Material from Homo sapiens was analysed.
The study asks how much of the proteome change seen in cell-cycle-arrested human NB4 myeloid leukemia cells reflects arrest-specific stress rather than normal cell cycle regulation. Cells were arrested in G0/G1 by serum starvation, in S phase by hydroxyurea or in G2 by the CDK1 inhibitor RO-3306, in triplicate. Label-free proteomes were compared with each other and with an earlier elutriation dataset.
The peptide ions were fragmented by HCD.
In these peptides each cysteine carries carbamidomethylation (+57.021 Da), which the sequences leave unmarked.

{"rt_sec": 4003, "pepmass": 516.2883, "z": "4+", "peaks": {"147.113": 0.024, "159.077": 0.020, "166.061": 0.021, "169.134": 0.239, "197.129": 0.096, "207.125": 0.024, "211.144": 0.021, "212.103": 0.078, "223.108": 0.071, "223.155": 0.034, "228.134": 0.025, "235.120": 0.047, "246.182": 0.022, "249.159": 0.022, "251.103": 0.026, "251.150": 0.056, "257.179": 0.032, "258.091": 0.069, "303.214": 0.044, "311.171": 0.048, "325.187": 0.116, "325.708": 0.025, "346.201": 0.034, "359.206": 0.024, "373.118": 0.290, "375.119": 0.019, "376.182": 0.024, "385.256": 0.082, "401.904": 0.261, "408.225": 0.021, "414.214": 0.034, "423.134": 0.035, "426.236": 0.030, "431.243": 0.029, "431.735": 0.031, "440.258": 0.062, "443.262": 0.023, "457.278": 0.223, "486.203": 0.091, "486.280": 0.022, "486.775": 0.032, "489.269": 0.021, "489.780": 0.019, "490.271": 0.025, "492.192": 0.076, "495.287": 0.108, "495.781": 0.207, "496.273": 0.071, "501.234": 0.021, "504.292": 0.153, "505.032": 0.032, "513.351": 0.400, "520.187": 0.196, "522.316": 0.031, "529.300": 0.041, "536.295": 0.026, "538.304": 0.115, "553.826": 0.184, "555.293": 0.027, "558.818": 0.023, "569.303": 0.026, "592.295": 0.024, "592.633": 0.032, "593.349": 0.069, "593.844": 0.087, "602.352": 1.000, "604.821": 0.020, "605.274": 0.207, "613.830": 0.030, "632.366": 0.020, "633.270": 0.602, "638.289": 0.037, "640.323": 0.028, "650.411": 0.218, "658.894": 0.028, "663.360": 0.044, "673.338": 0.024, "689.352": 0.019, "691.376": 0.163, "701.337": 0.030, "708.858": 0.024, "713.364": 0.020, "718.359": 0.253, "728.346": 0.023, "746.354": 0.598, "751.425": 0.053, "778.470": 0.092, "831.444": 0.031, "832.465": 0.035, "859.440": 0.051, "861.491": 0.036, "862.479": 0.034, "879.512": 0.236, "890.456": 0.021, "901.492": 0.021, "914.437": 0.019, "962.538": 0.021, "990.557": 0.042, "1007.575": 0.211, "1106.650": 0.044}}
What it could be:
1) IPCDFLIPVQTQHPIRK	firm
PTMs: only the fixed ones
Formula: C94H152N26O24S
Intensity explained: 74%
Backbone bonds with an ion: 13 of 16
Protein: Glucose-6-phosphate isomerase (GPI, P06744)
Position in protein: 402-418
Precursor neutral mass: 2061.124 Da
Residues the ladder does not order: I1-P2, C3-D4, P14-I15
Labelled peaks: {"y10 2+": 602.352, "b5": 633.270, "b6": 746.354, "y4": 513.351, "internal PCD": 373.118, "y10 3+": 401.904, "a6": 718.359, "internal PV-CO": 169.134, "y7": 879.512, "y5": 650.411, "y8": 1007.575, "y8-NH3 2+": 495.781, "a5": 605.274, "internal PCDF": 520.187, "y9 2+": 553.826, "y8 2+": 504.292, "internal PVQ": 325.187, "y8-H2O 2+": 495.287, "internal PV": 197.129, "y6": 778.470, "b4": 486.203, "y10-NH3 2+": 593.844, "y10-H2O 2+": 593.349, "internal PC": 258.091, "y7 2+": 440.258, "b7": 859.440, "internal HP": 235.120, "y9": 1106.650, "y2": 303.214, "y8-NH3": 990.557, "internal CDF": 423.134, "y4 2+": 257.179, "a7": 831.444, "internal PVQT": 426.236, "y11 2+": 658.894, "internal VQ": 228.134, "y5 2+": 325.708, "internal HP-CO": 207.125, "y1": 147.113, "b6-H2O": 728.346, "internal DFLI": 489.269, "b2": 211.144}